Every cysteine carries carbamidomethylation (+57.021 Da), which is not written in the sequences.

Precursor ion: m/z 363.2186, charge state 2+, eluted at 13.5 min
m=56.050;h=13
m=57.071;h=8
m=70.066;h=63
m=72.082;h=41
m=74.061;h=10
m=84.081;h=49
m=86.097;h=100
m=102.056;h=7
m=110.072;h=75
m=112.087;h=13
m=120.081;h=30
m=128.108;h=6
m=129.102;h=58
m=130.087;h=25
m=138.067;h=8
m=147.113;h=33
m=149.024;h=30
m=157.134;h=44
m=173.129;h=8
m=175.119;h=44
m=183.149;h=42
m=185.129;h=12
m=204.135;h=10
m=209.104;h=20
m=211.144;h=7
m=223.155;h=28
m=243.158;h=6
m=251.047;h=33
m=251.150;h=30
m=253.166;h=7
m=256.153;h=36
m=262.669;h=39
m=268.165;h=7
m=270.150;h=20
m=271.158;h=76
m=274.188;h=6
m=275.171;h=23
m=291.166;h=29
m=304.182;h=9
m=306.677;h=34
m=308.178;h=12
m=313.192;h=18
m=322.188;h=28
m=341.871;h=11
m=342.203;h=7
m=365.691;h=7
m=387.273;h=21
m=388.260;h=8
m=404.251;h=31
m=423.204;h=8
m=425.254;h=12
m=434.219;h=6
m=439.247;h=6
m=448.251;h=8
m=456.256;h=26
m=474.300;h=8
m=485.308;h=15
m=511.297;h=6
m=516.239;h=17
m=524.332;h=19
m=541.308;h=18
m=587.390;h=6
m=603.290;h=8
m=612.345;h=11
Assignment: LAATPPR (65%)
Measured neutral mass: 724.423 Da
Annotated peaks: 175.12 = y1; 541.31 = y5; 271.16 = y5 2+; 612.35 = y6; 306.68 = y6 2+; 185.13 = b2; 157.13 = a2; 70.07 = imm P; 74.06 = imm T; 86.10 = imm L/I; 112.09 = imm R-NH3
Probably co-isolated: LREGM[Oxidation]PIGAK/3 at m/z 363.20, with 147.11 = y1; 275.17 = y3; 456.26 = b4; 485.31 = y5; 603.29 = b5

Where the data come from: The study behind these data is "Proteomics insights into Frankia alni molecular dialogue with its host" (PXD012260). This sample is of Frankia alni ACN14a origin. Proteins were cut into peptides with trypsin. Which instrument? Q Exactive.